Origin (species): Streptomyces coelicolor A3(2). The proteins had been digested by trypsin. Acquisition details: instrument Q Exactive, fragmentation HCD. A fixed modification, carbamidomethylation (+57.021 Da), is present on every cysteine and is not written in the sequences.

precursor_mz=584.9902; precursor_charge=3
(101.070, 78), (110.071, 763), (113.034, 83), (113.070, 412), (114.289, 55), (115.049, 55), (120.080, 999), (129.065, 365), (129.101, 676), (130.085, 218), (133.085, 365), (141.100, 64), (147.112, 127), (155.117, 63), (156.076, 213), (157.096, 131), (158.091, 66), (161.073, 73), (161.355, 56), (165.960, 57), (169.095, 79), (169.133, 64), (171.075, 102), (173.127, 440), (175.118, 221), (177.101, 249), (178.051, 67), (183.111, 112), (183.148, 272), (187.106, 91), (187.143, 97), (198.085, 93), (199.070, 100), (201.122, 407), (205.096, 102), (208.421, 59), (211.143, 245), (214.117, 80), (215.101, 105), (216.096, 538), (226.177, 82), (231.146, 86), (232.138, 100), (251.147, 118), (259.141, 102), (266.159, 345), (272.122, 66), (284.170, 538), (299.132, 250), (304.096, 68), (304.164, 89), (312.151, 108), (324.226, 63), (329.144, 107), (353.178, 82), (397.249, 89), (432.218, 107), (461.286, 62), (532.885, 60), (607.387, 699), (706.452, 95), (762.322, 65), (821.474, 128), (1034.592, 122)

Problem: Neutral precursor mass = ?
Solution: Neutral mass = 3 × (m/z − 1.00728) = 1751.949 Da.

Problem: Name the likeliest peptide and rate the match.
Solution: TNTVGFVGGVDVPLIHK
Conf.: 99%

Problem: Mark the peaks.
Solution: 110.071 = immonium H; 120.080 = immonium F; 129.101 = y_1-H2O; 130.085 = y_1-NH3; 147.112 = y_1; 198.085 = b_2-H2O; 199.070 = b_2-NH3; 214.117 = internal-VGG; 216.096 = b_2; 266.159 = y_2-H2O; 272.122 = internal-GVD; 284.170 = y_2; 299.132 = b_3-H2O; 304.164 = internal-VGF; 312.151 = internal-DVP; 324.226 = internal-PLI; 329.144 = internal-GGVD; 397.249 = y_3; 461.286 = internal-PLIH; 607.387 = y_5; 706.452 = y_6; 821.474 = y_7; 1034.592 = y_10

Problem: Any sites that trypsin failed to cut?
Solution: Zero.

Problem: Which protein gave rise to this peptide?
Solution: Lipoprotein (SCO4885, Q9AK41), residues 163 to 179.